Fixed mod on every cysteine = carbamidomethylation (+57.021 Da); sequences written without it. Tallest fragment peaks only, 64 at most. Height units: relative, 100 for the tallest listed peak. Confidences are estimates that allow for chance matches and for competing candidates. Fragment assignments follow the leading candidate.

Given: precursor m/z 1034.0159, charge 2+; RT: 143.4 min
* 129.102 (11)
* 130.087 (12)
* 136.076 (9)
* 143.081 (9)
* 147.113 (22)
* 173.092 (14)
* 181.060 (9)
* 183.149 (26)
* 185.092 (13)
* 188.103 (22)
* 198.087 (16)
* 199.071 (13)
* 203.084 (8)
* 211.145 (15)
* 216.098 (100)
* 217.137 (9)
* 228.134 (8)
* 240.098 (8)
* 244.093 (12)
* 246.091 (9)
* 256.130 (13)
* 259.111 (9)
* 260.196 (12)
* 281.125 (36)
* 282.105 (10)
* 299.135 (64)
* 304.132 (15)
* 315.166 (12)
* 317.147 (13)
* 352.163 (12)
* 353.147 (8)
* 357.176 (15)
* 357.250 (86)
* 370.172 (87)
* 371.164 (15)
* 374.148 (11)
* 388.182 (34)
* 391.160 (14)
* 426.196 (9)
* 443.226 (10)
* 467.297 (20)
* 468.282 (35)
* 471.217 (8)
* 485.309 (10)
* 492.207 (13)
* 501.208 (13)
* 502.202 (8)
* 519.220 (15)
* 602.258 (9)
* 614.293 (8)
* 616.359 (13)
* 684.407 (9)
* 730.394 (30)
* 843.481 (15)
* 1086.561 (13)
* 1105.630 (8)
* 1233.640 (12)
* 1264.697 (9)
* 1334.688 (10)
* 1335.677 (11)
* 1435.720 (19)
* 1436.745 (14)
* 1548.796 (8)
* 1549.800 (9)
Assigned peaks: 129.102 [y1-H2O], 130.087 [y1-NH3], 147.113 [y1], 173.092 [internal-TA], 183.149 [internal-PI-CO], 188.103 [a2], 198.087 [b2-H2O], 199.071 [b2-NH3], 203.084 [internal-AM], 211.145 [internal-PI], 216.098 [b2], 228.134 [internal-IN], 244.093 [internal-NE], 246.091 [internal-NM], 260.196 [y2], 299.135 [b3-H2O], 304.132 [internal-TAM], 317.147 [b3], 357.176 [internal-NEI], 357.250 [y3], 370.172 [b4-H2O], 374.148 [internal-NMQ], 388.182 [b4], 391.160 [internal-FNE], 467.297 [y4-H2O], 468.282 [y4-NH3], 471.217 [internal-NEIN], 485.309 [y4], 492.207 [internal-TFNE], 501.208 [b5-H2O], 502.202 [b5-NH3], 519.220 [b5], 614.293 [b6-H2O], 616.359 [y5], 730.394 [y6], 843.481 [y7], 1086.561 [y9], 1233.640 [y10], 1334.688 [y11], 1435.720 [y12], 1548.796 [y13], 1549.800 [y13 13C]
Peptide: NTTAMLTTFNEINMQPIK (99%)
Formula: C89H147N23O29S2 | Precursor error: -0.2 ppm | Share of listed intensity explained: 78% | Cleavages seen: 15 of 17 | Protein: Dihydrolipoyllysine-residue succinyltransferase component of 2-oxoglutarate dehydrogenase complex (sucB, B4ESR0) | Taxon: Proteus mirabilis | Observed mass: 2066.017 Da | Stretches of unproven order: N1-T2, N10-E11

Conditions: The study covers Candida albicans and Proteus mirabilis HI4320. Conditions of this sample: strain: HI4320; medium: KBM cell culture medium; treatment: none (unconditioned medium); time: 5 h. Proteolysis: trypsin. What were the spectra measured on? Q Exactive HF.